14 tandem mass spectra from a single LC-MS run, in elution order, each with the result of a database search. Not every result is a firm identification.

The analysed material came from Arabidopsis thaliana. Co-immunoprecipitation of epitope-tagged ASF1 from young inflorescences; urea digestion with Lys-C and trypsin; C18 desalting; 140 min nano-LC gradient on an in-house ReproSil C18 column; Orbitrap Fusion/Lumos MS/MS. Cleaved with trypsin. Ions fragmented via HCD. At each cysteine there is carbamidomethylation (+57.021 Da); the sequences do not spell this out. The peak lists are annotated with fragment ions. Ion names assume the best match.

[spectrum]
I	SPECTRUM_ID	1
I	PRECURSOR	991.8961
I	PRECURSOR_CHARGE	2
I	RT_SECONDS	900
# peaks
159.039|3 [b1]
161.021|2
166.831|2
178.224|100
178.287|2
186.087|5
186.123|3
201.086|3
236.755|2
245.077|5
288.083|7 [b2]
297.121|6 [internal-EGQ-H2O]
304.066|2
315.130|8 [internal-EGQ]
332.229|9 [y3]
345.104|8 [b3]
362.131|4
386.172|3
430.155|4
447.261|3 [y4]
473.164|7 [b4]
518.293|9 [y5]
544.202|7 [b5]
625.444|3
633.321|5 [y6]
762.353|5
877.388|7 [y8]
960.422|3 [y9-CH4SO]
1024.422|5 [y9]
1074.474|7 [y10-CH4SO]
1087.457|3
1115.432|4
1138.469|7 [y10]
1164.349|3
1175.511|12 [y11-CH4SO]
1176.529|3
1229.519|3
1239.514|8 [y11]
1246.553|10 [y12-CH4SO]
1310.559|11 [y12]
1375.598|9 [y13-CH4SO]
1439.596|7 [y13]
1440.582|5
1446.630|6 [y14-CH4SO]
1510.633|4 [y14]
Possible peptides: {"[Carbamyl]-DEGQAEATNM[Oxidation]DEDADGKK": "85%"}
Molecular formula: C75H119N23O38S; Explained intensity: 51%; Neutral mass: 1981.778 Da

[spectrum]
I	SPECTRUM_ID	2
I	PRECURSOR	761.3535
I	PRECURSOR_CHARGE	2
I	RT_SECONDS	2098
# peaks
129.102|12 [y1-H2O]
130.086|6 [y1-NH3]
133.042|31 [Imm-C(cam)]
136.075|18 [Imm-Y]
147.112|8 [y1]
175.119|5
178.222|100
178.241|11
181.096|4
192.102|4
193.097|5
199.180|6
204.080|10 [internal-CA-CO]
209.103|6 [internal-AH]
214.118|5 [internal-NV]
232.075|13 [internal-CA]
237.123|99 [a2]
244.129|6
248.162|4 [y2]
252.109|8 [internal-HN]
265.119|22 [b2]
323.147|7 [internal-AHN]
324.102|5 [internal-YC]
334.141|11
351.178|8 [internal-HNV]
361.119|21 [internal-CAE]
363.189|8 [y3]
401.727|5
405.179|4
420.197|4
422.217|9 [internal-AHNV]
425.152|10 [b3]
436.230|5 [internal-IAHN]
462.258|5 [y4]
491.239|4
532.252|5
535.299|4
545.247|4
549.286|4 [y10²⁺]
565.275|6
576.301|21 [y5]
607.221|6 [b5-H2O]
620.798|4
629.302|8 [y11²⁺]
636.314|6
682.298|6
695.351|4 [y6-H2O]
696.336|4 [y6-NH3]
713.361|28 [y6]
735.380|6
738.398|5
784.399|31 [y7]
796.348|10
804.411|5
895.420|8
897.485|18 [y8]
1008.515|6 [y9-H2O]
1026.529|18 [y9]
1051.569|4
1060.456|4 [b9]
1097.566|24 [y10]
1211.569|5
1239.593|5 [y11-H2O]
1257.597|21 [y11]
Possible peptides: {"TYCAEIAHNVS[Formyl]TK": "85%"}
Molecular formula: C64H100N18O23S; Explained intensity: 68%; Neutral mass: 1520.692 Da

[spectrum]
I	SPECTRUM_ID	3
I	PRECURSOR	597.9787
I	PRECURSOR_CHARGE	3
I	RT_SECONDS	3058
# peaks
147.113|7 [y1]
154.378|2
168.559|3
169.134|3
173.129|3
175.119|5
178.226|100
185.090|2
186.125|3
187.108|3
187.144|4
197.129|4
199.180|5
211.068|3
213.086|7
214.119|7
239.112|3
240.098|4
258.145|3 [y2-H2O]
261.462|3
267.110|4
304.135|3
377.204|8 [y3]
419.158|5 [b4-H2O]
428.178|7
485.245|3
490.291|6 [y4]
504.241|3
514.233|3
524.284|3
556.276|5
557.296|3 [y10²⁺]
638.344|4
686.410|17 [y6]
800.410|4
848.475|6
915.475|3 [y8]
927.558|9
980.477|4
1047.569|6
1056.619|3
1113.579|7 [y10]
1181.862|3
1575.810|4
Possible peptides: {"EGYSIKPTNDPVITEK selected as M+1": "90%"}
Molecular formula: C79H127N19O28; Explained intensity: 20%; Neutral mass: 1790.914 Da (M+1 peak)

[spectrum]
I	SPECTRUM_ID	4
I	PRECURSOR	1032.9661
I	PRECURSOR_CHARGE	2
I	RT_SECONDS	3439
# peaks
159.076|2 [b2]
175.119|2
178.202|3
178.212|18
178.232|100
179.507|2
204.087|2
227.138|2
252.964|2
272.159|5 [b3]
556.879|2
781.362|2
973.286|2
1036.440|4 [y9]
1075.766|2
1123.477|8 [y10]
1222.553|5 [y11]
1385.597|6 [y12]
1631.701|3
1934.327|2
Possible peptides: {"SAIYSGTYVSSTEEDDNVK": "90%"}
Molecular formula: C87H133N21O37; Explained intensity: 17%; Neutral mass: 2063.918 Da

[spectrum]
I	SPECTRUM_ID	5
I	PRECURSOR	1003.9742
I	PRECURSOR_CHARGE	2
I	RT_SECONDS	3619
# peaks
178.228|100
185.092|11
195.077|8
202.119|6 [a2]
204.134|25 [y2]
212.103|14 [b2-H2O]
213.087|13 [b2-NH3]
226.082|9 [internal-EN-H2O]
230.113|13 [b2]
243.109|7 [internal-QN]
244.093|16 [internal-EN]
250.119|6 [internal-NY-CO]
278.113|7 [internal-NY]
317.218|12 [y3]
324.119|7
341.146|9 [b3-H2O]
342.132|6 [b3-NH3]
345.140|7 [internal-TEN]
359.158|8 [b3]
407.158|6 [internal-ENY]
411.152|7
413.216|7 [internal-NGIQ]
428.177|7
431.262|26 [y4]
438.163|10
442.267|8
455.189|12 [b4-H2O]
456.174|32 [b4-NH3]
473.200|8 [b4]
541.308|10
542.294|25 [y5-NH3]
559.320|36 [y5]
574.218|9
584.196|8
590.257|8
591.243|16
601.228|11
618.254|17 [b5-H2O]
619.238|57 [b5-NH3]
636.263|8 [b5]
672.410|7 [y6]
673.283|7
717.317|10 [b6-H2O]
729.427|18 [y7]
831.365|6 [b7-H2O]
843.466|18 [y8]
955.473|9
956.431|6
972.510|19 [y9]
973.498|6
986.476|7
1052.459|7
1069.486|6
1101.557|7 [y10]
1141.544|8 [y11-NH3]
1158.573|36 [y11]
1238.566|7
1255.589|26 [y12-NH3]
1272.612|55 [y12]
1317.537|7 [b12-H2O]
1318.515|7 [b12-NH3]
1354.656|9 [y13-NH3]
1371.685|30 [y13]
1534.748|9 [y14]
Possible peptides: {"QTENYVNGEENGIQNLGK": "99%"}
Molecular formula: C83H131N25O33; Explained intensity: 71%; Neutral mass: 2005.934 Da

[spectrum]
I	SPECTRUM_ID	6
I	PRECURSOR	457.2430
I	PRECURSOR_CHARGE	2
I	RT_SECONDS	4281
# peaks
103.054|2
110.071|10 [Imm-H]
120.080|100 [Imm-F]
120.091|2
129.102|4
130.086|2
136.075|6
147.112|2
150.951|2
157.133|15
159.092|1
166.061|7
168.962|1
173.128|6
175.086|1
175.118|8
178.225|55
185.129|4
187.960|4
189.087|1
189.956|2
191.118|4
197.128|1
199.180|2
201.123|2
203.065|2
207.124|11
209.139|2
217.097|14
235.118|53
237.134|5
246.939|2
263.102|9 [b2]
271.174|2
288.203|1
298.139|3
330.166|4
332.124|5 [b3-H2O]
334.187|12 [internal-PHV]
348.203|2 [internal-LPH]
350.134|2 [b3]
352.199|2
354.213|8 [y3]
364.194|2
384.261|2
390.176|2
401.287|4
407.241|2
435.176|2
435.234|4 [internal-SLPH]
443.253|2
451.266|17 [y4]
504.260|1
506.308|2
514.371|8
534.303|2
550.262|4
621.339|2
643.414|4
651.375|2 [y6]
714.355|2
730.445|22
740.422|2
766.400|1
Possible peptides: {"FDSLPHVV": "75%"}
Neutral mass: 912.471 Da

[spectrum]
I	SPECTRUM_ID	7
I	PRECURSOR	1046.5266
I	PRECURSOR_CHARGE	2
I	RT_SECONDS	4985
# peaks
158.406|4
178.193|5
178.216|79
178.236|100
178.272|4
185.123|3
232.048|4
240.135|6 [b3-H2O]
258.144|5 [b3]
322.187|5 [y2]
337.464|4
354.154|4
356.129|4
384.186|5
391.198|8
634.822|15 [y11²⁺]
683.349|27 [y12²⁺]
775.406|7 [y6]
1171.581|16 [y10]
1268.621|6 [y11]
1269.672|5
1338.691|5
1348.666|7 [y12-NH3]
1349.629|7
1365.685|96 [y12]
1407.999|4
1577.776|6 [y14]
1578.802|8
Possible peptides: {"GLSASVPDPPPNANPNLEFR": "90%"}
Molecular formula: C92H142N26O30; Explained intensity: 43%; Neutral mass: 2091.039 Da

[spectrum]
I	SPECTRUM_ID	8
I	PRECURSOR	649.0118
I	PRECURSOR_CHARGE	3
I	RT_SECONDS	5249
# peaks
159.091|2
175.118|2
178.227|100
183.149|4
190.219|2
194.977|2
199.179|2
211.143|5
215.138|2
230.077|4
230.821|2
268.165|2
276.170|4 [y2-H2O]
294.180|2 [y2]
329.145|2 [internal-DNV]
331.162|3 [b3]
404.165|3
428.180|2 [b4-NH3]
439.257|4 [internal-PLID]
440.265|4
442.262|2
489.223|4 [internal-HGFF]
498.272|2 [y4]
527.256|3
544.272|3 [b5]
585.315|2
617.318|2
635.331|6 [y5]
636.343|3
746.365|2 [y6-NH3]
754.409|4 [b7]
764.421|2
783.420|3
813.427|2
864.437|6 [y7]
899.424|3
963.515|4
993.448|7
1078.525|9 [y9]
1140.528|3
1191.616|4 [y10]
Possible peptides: {"SKDNVPLIDVTQHGFFK": "99%"}
Molecular formula: C89H137N23O26; Explained intensity: 25%; Neutral mass: 1944.014 Da

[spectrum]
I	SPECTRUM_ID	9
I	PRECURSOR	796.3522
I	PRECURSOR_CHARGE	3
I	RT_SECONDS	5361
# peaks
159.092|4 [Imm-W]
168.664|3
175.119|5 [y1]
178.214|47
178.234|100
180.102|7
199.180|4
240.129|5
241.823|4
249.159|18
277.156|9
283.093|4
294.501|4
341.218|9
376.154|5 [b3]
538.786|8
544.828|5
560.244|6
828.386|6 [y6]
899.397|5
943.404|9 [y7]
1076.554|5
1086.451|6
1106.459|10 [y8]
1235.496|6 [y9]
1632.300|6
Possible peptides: {"IM[Oxidation]DALGNYGSLEYDEWSNHR selected as M+1": "90%"}
Molecular formula: C103H148N28O36S; Explained intensity: 15%; Neutral mass: 2386.035 Da (M+1 peak)

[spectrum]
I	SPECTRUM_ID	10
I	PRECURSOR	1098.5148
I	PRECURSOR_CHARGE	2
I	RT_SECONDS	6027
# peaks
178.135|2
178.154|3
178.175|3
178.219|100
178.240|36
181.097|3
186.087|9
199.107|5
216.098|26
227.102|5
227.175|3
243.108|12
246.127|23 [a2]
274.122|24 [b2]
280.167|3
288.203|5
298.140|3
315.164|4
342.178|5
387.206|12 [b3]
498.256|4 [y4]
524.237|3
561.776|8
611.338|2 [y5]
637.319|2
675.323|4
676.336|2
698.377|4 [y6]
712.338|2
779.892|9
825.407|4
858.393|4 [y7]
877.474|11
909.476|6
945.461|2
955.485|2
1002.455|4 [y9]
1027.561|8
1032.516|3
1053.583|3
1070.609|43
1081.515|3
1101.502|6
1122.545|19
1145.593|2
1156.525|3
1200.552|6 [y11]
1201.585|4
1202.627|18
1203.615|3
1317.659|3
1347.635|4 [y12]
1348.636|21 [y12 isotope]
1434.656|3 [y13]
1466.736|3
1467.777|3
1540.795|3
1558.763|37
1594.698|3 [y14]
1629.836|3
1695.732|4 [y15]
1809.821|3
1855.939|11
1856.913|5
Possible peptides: {"CIILTCSFTPGSCSLTSYK selected as M+1": "99%"}
Molecular formula: C94H151N23O31S3; Explained intensity: 20%; Neutral mass: 2195.015 Da (M+1 peak)

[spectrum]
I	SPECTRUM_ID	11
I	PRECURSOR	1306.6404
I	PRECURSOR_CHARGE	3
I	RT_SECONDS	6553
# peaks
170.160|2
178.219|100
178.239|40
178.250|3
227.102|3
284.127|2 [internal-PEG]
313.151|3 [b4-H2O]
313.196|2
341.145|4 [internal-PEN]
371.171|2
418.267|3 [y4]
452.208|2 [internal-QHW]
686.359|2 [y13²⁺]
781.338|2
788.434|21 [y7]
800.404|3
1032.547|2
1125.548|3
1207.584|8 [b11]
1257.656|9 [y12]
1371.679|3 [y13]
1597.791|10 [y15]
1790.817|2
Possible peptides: {"ATASVTPQHWQPNSGLLMANDVPENPEGSVPCIALSK selected as M+2": "60%"}
Neutral mass: 3916.899 Da (M+2 peak)

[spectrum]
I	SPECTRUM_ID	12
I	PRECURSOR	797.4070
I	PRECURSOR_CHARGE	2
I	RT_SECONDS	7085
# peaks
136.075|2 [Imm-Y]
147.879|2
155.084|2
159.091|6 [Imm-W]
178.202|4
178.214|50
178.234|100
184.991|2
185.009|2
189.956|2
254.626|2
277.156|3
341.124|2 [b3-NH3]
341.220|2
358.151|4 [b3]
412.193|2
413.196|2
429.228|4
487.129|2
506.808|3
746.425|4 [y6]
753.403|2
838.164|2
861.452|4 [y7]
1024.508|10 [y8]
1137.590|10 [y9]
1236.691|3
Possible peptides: {"WGNVLYDEFVRPV": "90%"}
Molecular formula: C76H108N18O20; Explained intensity: 18%; Neutral mass: 1592.799 Da

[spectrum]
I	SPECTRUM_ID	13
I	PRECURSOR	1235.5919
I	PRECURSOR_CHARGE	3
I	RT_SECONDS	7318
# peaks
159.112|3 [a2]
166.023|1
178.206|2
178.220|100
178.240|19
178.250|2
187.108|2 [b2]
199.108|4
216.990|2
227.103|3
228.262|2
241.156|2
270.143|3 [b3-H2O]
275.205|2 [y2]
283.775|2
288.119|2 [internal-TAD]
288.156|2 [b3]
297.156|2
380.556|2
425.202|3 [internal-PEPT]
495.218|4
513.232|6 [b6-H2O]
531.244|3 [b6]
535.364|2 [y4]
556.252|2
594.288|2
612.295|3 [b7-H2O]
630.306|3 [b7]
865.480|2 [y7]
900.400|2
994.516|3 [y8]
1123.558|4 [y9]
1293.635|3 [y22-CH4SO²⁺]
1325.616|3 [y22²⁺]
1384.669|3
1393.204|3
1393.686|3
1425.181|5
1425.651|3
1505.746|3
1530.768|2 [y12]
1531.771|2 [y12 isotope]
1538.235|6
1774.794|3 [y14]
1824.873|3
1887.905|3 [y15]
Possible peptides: {"SVTADGVPEPTPTYNSSILEDM[Oxidation]FLEENSEFLKK selected as M+1": "75%", "SVTADGVPEPTPTYN[Deamidated]SSILEDM[Oxidation]FLEENSEFLKK": "15%"}
The extra dalton could be deamidation or an isotope peak.
Neutral mass: 3703.754 Da (M+1 peak)

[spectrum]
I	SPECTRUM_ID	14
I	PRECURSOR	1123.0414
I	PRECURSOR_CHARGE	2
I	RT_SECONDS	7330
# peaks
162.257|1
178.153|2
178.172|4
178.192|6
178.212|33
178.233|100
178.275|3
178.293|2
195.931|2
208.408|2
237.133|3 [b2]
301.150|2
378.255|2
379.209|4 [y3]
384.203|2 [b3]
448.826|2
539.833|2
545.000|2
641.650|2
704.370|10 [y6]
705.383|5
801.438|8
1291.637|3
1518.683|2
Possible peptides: {"VHFTEINDSWVPDPLDGFR selected as M+1": "60%"}
Neutral mass: 2244.068 Da (M+1 peak)